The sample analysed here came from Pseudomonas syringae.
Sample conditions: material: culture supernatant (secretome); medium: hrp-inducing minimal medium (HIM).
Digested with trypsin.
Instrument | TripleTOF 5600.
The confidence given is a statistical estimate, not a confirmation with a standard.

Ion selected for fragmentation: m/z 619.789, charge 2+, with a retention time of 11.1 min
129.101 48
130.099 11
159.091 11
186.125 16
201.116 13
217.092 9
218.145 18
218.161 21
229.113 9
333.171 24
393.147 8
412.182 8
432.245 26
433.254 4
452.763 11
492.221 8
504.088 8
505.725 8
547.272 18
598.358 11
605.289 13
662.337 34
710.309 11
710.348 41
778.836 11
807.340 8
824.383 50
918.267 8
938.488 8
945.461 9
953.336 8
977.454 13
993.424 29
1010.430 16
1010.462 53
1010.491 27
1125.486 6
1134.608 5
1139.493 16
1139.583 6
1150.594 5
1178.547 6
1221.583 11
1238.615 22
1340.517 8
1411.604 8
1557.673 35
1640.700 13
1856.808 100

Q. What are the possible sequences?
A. VEWNYDVDAK
ID confidence: high, 99%
Other possibilities: none in contention

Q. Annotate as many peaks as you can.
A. 129.10 [y1-H2O], 159.09 [W immonium], 333.17 [y3], 432.25 [y4], 505.73 [y8(2+)], 547.27 [y5], 710.35 [y6], 807.34 [b6], 824.38 [y7], 993.42 [y8-NH3], 1010.46 [y8], 1139.49 [y9]